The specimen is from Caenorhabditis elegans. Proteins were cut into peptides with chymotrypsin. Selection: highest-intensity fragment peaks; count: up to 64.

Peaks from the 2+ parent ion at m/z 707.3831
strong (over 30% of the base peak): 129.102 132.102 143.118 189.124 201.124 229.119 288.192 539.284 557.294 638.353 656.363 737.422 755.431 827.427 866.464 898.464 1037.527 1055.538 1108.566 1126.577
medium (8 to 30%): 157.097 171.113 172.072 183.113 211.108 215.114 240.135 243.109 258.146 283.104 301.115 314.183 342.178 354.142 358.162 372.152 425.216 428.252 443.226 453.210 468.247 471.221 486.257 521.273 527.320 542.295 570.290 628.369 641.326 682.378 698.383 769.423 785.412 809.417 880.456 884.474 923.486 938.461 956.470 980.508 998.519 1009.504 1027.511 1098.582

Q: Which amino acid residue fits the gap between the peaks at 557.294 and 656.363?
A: With a residue mass of 99.068, valine (V) matches the gap of 99.069.

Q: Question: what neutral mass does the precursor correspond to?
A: Multiplying (m/z − 1.00728) by 2 gives a neutral mass of 1412.752 Da.

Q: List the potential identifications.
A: EVEKAVVEGGGAVGL
ID confidence: 0.99

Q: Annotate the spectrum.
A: 129.102: int. VG-CO, 132.102: y1, 157.097: int. VG, 171.113: y2-H2O, 172.072: int. GGG, 189.124: y2, 201.124: a2, 211.108: b2-H2O, 229.119: b2, 240.135: int. EK-H2O, 243.109: int. GGGA, 258.146: int. EK, 288.192: y3, 301.115: int. EGGG, 358.162: b3, 428.252: int. VEKA, 468.247: b4-H2O, 486.257: b4, 539.284: b5-H2O, 557.294: b5, 628.369: a6, 638.353: b6-H2O, 641.326: y8-H2O, 656.363: b6, 698.383: p-H2O^2+, 737.422: b7-H2O, 755.431: b7, 866.464: b8-H2O, 884.474: b8, 923.486: b9-H2O, 980.508: b10-H2O, 998.519: b10, 1037.527: b11-H2O, 1055.538: b11, 1098.582: a12, 1108.566: b12-H2O, 1126.577: b12

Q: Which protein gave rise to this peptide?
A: L-serine deaminase (srdh-1, Q21080), residues 365 to 379.

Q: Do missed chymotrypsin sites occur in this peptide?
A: Zero missed sites.

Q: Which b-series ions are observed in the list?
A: b2, b3, b4, b5, b6, b7, b8, b10, b11 and b12.